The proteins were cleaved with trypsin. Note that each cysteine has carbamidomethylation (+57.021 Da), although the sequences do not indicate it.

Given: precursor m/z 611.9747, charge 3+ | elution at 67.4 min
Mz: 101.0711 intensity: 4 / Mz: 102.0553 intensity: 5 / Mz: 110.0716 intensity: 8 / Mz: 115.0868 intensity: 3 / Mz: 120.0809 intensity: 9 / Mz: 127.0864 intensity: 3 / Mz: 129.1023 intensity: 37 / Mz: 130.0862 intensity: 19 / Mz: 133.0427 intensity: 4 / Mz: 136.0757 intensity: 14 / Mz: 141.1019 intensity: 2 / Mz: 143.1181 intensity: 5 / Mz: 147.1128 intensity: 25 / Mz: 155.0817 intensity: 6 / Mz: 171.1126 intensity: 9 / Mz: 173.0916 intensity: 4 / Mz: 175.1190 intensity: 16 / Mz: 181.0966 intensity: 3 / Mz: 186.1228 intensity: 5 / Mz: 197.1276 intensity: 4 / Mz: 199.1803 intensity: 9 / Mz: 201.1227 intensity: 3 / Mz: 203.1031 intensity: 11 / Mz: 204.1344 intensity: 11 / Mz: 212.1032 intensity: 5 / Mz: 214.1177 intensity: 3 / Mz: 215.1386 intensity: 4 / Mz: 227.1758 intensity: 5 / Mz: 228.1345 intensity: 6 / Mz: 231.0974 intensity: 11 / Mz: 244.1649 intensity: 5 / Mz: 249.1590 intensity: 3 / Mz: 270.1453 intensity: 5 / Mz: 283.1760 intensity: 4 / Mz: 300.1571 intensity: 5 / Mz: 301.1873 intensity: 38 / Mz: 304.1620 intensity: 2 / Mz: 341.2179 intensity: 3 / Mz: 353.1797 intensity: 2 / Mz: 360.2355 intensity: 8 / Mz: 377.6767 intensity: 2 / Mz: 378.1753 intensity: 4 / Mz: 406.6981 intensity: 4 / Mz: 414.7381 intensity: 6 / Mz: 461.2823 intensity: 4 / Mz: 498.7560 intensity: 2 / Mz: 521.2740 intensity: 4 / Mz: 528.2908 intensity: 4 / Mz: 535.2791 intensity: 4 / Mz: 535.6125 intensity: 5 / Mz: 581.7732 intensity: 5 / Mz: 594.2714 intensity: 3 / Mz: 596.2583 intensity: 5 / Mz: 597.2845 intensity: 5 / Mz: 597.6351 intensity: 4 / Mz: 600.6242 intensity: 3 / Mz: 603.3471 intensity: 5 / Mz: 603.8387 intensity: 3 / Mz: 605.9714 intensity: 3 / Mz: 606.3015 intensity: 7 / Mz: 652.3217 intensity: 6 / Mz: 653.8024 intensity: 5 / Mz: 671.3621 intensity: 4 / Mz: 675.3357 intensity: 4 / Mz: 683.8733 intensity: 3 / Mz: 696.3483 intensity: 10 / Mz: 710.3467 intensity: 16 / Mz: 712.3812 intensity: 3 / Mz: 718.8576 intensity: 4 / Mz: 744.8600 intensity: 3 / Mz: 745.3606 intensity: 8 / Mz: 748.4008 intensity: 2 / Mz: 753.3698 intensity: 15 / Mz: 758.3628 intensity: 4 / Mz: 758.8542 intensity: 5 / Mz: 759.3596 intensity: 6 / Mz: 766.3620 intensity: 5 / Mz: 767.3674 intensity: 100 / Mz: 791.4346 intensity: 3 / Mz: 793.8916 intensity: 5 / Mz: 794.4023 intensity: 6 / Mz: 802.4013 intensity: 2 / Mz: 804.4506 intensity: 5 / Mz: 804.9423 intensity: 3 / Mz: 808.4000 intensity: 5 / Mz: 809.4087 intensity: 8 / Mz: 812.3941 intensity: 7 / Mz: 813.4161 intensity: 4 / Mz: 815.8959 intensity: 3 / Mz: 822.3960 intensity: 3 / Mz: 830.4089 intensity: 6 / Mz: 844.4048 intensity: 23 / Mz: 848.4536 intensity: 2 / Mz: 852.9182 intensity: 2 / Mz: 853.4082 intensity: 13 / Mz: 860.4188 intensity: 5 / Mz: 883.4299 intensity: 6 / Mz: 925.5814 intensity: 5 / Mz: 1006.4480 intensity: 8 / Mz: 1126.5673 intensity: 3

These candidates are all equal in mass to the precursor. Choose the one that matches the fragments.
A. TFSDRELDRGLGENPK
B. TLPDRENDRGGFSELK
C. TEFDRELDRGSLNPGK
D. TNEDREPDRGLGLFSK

Choice C (TEFDRELDRGSLNPGK). For the b and y ions, the match counts are 3 for A, 4 for B, 13 for C and 2 for D.

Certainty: very high
Ion assignments:
767.3674,b13(2+)
301.1873,y3
129.1023,y1-H2O
147.1128,y1
844.4048,b15(2+)
130.0862,y1-NH3
710.3467,b12(2+)
204.1344,y2
203.1031,a2
231.0974,b2
120.0809,F immonium
1006.4480,b8
606.3015,precursor-NH3(3+)
155.0817,PG internal
414.7381,y8(2+)
228.1345,LN internal
759.3596,b13-NH3(2+) 13C
581.7732,b9(2+)
535.6125,y14(3+) 13C
758.8542,b13-NH3(2+)
186.1228,y2-H2O
653.8024,b11(2+)
212.1032,NP internal
793.8916,y14-NH3(2+)
102.0553,E immonium
535.2791,y14(3+)
758.3628,b13-H2O(2+)
671.3621,y12(2+)
283.1760,y3-H2O
201.1227,SL internal
127.0864,PG-CO internal
815.8959,b14(2+)
605.9714,precursor-H2O(3+)